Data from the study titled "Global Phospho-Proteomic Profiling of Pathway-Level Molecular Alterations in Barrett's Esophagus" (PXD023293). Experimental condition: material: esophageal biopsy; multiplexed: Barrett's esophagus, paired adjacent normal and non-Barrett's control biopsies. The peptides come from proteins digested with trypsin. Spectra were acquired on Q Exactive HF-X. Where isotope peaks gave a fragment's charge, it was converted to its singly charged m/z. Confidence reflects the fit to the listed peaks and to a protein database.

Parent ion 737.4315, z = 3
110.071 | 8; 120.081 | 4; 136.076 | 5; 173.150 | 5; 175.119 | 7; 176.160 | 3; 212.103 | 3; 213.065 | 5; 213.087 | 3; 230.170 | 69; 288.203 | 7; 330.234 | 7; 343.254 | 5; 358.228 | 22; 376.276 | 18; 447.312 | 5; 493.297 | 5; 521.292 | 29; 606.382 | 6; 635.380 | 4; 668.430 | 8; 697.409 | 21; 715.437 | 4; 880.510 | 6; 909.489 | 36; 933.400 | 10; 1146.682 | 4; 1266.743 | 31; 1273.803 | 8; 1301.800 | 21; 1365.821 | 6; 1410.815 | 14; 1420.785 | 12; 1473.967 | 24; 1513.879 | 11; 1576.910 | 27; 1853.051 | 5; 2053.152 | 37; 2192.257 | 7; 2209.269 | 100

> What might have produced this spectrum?
[TMT6plex]-QYLPNVK[TMT6plex]PDSSFK[TMT6plex], probability 99%

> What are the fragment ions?
| m/z | ion |
|---|---|
| 120.081 | F immonium |
| 136.076 | Y immonium |
| 212.103 | int(PN) |
| 213.087 | int(PD) |
| 230.170 | whole tag |
| 330.234 | a1 |
| 358.228 | b1 |
| 376.276 | y1 |
| 493.297 | a2 |
| 521.292 | b2 |
| 606.382 | a3 |
| 668.430 | int(PNVK[TMT6plex]) |
| 697.409 | y4 |
| 880.510 | int(PNVK[TMT6plex]PD) |
| 909.489 | y6 |
| 1266.743 | y7 |
| 1273.803 | a7 |
| 1301.800 | b7 |
| 1365.821 | y8 |
| 1513.879 | b9 |
| 1576.910 | y10 |
| 1853.051 | y12 |

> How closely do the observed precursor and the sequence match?
Calculation gives m/z 737.4311, hence an error of +0.5 ppm.

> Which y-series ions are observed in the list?
y1, y4, y6, y7, y8, y10 and y12.

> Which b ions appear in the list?
b1, b2, b7 and b9.

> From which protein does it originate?
ER membrane protein complex subunit 1 (EMC1, Q8N766), residues 559 to 571.